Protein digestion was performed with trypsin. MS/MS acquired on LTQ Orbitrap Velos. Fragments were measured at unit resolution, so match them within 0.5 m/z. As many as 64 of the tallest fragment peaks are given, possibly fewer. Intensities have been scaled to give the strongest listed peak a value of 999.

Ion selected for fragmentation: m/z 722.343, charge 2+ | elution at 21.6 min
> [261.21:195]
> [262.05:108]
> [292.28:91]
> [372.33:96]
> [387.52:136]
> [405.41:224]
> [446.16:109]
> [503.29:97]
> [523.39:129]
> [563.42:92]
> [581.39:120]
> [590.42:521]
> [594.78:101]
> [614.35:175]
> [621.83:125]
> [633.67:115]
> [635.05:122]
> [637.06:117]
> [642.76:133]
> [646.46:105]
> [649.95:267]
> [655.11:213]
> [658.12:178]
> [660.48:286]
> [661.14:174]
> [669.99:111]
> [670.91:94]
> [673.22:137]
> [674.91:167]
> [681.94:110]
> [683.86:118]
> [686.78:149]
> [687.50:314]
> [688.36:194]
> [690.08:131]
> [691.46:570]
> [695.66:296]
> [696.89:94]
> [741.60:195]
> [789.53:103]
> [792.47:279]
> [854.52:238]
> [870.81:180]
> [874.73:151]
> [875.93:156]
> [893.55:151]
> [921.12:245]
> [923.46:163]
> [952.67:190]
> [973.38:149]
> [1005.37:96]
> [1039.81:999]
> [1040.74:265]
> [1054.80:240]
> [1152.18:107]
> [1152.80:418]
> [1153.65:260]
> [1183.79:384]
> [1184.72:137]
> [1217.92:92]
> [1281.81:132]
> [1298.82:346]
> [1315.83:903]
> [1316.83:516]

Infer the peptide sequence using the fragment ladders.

The uncharged mass of the precursor at m/z 722.343 (2+) is 1442.671 Da.

Here is the y series, read from the C-terminus and starting from water plus a proton (19.018):
y2 261.21: +242.19 = a gap (could be E + L/I, or K/Q + N, in either order)
y4 503.29: +242.08 = a gap (could be E + L/I, or K/Q + N, in either order)
y5 590.42: +87.13 = S
y7 792.47: +202.05 = a gap (could be A + M, or D + S, or T + T, in either order)
y8 952.67: +160.20 = C(+57.02)
y9 1039.81: +87.14 = S
y10 1152.80: +112.99 = L/I
y11 1315.83: +163.03 = Y
Between the last y ion and the whole peptide (MH+): 127.85 = K/Q

The b series is read from the N-terminus and starts from a proton (1.007):
b2 292.28: +291.27 = a gap (could be C(+57.02) + M, or K/Q + Y, in either order)
b3 405.41: +113.13 = L/I
b ion 854.52: +449.11 = an open gap
b ion 1054.80: +200.28 = a gap (could be A + E, or L/I + S, or T + V, in either order)
b ion 1183.79: +128.99 = E
Between the last b ion and the whole peptide (MH+ - H2O): 241.88 = a gap (could be E + L/I, or K/Q + N, in either order)

The complement of y 503.29 lies 113.40 from b 1054.80: L/I

Combined: (K/Q)YLSC[Carbamidomethyl]<202.05>SLE<242.19>. These steps give only the mass of each gap. Each L may be isoleucine.

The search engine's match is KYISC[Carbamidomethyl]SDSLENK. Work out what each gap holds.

202.05 = SD (calculated 202.059)
242.19 = NK (calculated 242.138)
Its calculated mass is 1442.671 Da, and the precursor gives 1442.671.

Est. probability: 99%
Peak identities: y9+ 1039.81 | y11+ 1315.83 | y5+ 590.42 | y11+ isotope 1316.83 | y10+ 1152.80 | b10+ 1183.79 | y11-NH3+ 1298.82 | y7+ 792.47 | y9+ isotope 1040.74 | y10+ isotope 1153.65 | b9+ 1054.80 | b7+ 854.52 | b3+ 405.41 | y2+ 261.21 | y8+ 952.67 | b10+ isotope 1184.72 | b3-H2O+ 387.52 | y4+ 503.29 | y3-H2O+ 372.33 | b2+ 292.28